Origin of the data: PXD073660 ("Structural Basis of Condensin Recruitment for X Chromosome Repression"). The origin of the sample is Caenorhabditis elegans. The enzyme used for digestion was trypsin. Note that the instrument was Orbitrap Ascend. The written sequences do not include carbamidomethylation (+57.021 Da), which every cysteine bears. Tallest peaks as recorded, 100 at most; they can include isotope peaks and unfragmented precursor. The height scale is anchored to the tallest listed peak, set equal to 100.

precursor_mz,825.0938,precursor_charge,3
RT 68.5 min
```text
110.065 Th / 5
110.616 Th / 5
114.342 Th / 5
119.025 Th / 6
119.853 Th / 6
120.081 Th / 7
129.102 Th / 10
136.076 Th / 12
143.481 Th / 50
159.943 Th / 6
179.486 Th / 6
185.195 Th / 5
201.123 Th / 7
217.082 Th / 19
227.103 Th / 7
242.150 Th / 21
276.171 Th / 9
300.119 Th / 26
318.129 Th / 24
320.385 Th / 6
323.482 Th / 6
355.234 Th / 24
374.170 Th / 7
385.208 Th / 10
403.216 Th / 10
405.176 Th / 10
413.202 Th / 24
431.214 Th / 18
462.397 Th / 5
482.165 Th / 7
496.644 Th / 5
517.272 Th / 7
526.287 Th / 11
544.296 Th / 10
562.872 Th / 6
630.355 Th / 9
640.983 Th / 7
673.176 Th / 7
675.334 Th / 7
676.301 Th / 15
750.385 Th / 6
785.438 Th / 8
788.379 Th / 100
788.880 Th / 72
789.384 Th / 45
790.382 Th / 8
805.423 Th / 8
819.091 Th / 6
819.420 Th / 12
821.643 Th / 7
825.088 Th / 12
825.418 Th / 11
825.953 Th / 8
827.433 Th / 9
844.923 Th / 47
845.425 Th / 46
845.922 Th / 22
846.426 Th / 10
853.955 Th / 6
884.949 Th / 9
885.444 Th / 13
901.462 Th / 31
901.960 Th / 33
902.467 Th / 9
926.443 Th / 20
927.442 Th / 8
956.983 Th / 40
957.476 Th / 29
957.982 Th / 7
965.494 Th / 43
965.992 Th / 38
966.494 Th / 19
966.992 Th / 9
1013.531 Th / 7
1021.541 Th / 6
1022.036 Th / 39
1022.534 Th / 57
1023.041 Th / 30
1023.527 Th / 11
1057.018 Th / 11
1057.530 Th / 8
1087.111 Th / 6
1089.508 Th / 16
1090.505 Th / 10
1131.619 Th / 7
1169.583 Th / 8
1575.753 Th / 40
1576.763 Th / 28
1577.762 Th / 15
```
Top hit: TDTIIQLLPEFLYHLSNGNER
Conf.: 0.99
Mods: none | Formula: C111H173N29O35 | Calculated mass: 2472.2649 Da | Share of listed intensity explained: 74% | Backbone bonds with an ion: 11 of 20 | Taxon: Caenorhabditis elegans | Precursor neutral mass: 2472.260 Da | Order not fixed by the main ion series: T1-D2, P9-E10, F11-L12, H14-L15, S16-R21
Assignments:
120.081 immonium F
136.076 immonium Y
201.123 internal LS
217.082 b2
227.103 internal PE
242.150 internal IQ
300.119 b3-H2O
318.129 b3
355.234 internal IIQ
374.170 internal PEF
403.216 a4
413.202 b4-H2O
431.214 b4
526.287 b5-H2O
544.296 b5
675.334 y11²⁺
676.301 y6
785.438 b7
788.379 y13²⁺
788.880 y13²⁺ 13C
789.384 y13²⁺ 13C2
819.091 parent-H2O³⁺
819.420 parent-NH3³⁺
844.923 y14²⁺
845.425 y14²⁺ 13C
845.922 y14²⁺ 13C2
846.426 y14²⁺ 13C3
901.462 y15²⁺
901.960 y15²⁺ 13C
902.467 y15²⁺ 13C2
926.443 y8
927.442 y8 13C
956.983 y16-NH3²⁺
965.494 y16²⁺
965.992 y16²⁺ 13C
966.494 y16²⁺ 13C2
966.992 y16²⁺ 13C3
1013.531 y17-NH3²⁺
1022.036 y17²⁺
1022.534 y17²⁺ 13C
1023.041 y17²⁺ 13C2
1089.508 y9
1090.505 y9 13C
1575.753 y13
1576.763 y13 13C
1577.762 y13 13C2